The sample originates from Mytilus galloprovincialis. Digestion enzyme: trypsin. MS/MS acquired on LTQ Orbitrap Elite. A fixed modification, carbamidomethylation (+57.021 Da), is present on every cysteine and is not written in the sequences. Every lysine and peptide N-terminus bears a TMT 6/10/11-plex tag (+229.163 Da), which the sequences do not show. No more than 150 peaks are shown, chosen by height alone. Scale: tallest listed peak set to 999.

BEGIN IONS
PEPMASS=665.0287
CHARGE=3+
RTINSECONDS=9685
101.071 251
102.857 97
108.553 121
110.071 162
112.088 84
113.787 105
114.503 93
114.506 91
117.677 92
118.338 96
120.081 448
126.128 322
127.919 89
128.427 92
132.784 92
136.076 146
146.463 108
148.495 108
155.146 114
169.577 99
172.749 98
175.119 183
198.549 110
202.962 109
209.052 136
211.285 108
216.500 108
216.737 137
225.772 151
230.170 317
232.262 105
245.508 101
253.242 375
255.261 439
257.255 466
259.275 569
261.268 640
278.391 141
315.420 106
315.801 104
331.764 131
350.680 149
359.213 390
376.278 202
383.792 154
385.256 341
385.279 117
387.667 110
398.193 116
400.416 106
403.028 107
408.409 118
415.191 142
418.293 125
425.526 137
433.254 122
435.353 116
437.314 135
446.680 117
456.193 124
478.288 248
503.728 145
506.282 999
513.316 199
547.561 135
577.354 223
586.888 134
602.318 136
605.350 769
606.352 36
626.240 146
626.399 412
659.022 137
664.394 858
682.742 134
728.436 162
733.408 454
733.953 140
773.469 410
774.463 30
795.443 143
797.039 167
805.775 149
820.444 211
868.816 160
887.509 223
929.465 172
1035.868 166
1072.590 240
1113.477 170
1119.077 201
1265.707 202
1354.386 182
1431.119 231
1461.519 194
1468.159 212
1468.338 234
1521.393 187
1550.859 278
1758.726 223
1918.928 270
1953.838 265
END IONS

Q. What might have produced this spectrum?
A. {"EFVQSTANNFLQPLR": "secure"}

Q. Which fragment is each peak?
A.
immonium Q: 101.071
immonium R-NH3: 112.088
immonium F: 120.081
reporter ion: 126.128
y1: 175.119
cleaved tag: 230.170
b1: 359.213
y3: 385.256
a2: 478.288
b2: 506.282
y4: 513.316
a3: 577.354
b3: 605.350
b3 isotope: 606.352
y5: 626.399
parent-H2O^3+: 659.022
b4: 733.408
y6: 773.469
b5: 820.444
y7: 887.509
y9: 1072.590